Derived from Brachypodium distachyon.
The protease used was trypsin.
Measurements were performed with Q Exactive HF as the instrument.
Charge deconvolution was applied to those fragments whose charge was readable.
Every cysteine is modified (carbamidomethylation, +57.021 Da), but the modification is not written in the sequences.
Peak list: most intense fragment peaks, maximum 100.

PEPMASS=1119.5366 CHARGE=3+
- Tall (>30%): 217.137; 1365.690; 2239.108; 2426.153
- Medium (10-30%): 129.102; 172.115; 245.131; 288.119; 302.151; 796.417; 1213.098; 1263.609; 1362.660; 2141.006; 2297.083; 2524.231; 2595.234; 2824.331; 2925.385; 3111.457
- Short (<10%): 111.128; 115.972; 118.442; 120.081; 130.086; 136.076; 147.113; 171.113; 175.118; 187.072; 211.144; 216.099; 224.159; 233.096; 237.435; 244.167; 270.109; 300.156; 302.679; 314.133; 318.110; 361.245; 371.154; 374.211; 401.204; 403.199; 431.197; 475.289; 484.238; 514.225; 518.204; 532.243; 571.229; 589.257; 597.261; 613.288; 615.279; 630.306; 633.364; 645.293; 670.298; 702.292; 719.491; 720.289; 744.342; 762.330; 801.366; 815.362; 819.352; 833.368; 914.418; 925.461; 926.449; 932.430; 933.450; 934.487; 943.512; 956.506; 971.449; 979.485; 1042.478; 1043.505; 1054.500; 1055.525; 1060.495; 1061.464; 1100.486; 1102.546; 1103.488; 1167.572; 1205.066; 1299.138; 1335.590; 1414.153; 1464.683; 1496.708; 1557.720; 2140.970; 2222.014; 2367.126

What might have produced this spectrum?
MIGETTEAVGAGVGGGSSGNKMPTLEEYGTNLTK
ID confidence: 0.99

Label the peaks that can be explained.
mz,ion
129.102,y1-H2O+
130.086,y1-NH3+
136.076,immonium Y
147.113,y1+
171.113,internal IG
187.072,internal GE
216.099,internal TN
217.137,a2+
245.131,b2+
270.109,internal GET-H2O
288.119,internal GET
300.156,internal IGE
302.151,b3+
361.245,y3+
401.204,internal IGET
403.199,a4+
431.197,b4+
475.289,y4+
514.225,b5-H2O+
532.243,b5+
615.279,b6-H2O+
633.364,y6+
762.330,b7+
796.417,y7+
815.362,b8-H2O+
833.368,b8+
914.418,b9-H2O+
925.461,y8+
932.430,b9+
933.450,y17-NH3++
971.449,b10-H2O+
1042.478,b11-H2O+
1054.500,y9+
1060.495,b11+
1167.572,y10+
1213.098,y25++
1362.660,y28++
1365.690,y12+
1496.708,y13+
2141.006,y21+
2297.083,y23+
2524.231,y26+
2595.234,y27+

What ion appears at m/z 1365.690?
Ion y12+ is the peak at m/z 1365.690: the last 12 residues (PTLEEYGTNLTK), charge 1+.

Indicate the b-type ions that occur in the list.
b2, b3, b4, b5, b7, b8, b9 and b11.